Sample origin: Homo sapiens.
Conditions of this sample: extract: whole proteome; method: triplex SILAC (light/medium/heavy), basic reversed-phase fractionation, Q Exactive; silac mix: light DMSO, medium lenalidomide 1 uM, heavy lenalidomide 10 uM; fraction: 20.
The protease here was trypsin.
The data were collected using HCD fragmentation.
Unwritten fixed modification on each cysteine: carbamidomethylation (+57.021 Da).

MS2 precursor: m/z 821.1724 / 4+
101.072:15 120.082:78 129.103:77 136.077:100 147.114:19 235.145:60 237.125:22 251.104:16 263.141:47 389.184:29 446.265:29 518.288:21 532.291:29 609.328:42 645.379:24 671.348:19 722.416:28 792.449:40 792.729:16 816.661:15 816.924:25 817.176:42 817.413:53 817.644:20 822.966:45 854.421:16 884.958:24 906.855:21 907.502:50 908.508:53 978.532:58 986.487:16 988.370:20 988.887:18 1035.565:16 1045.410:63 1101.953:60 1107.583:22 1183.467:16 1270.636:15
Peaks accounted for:
101.072  immonium Q
120.082  immonium F
129.103  y1-H2O
136.077  immonium Y
147.114  y1
446.265  y4
518.288  b8²⁺
532.291  b4
609.328  y5
645.379  b5
671.348  b16³⁺
722.416  y6
792.449  b6
816.661  parent-H2O⁴⁺
816.924  parent-NH3⁴⁺
817.176  parent-NH3⁴⁺+i
884.958  b14²⁺
907.502  y8
908.508  y8+i
978.532  y9
986.487  y17²⁺
1035.565  b8
1107.583  y10
1270.636  y11
Match: FRLDIFKDFQEETVKDYEAGQLYGLEK [99%]
Calculated mass: 3280.6292 Da
Intensity explained: 62%
Bond coverage: 14 of 26
From protein: La-related protein 1 (LARP1, Q6PKG0)
Protein positions: 966-992
Protein's organism: Homo sapiens
Precursor neutral mass: 3280.660 Da
Stretches of unproven order: F1-D4, K7-D8, F9-Q10, E11-V14, K15-D16, G20-Q21, G24-E26